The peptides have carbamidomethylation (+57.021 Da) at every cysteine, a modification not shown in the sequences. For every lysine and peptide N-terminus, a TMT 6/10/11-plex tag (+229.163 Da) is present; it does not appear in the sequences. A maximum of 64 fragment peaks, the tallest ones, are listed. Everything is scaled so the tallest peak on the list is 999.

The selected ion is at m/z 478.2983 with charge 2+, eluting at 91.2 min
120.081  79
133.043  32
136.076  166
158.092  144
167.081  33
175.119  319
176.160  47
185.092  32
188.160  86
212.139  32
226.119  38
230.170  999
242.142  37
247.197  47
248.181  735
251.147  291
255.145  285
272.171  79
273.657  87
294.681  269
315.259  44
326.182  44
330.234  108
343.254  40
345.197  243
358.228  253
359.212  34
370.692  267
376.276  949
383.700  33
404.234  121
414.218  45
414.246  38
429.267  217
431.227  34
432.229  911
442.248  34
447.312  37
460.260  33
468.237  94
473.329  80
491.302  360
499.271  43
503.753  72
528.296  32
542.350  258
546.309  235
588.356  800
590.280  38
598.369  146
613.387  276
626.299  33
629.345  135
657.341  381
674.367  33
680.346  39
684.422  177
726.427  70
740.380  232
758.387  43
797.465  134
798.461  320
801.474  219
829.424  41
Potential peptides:
#1 QALAAPR, 99%
Modified residues: only the fixed ones
Formula: C39[13C]4H75N12[15N]O11
Theoretical neutral mass: 954.5814 Da
Precursor mass error: +0.7 ppm
Explained intensity: 29%
Bonds covered: 6 of 6
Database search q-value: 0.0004
Measured neutral mass: 954.582 Da
Peak labels:
120.081  79 "?"
133.043  32 "?"
136.076  166 "?"
158.092  144 "y1-NH3"
167.081  33 "?"
175.119  319 "y1"
176.160  47 "?"
185.092  32 "?"
188.160  86 "?"
212.139  32 "?"
226.119  38 "?"
230.170  999 "intact tag"
242.142  37 "?"
247.197  47 "?"
248.181  735 "?"
251.147  291 "?"
255.145  285 "y2-NH3"
272.171  79 "y2"
273.657  87 "?"
294.681  269 "?"
315.259  44 "?"
326.182  44 "y3-NH3"
330.234  108 "a1"
343.254  40 "?"
345.197  243 "?"
358.228  253 "b1"
359.212  34 "?"
370.692  267 "?"
376.276  949 "?"
383.700  33 "?"
404.234  121 "?"
414.218  45 "?"
414.246  38 "y4"
429.267  217 "b2"
431.227  34 "?"
432.229  911 "?"
442.248  34 "?"
447.312  37 "?"
460.260  33 "?"
468.237  94 "?"
473.329  80 "?"
491.302  360 "?"
499.271  43 "?"
503.753  72 "?"
528.296  32 "?"
542.350  258 "b3"
546.309  235 "?"
588.356  800 "?"
590.280  38 "?"
598.369  146 "y6"
613.387  276 "b4"
626.299  33 "?"
629.345  135 "?"
657.341  381 "?"
674.367  33 "?"
680.346  39 "?"
684.422  177 "b5"
726.427  70 "?"
740.380  232 "?"
758.387  43 "?"
797.465  134 "?"
798.461  320 "?"
801.474  219 "?"
829.424  41 "?"

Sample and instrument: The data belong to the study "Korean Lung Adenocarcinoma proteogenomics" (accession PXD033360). Taxon: Homo sapiens. Conditions of this sample: material: lung tissue; clinical group: never-smoker lung adenocarcinoma without EGFR or ALK alteration; extract: tryptic peptides, high-pH reversed-phase fraction, global proteome; fraction: 18. Digestion of the proteins employed trypsin. Instrument: Q Exactive; fragmentation: HCD.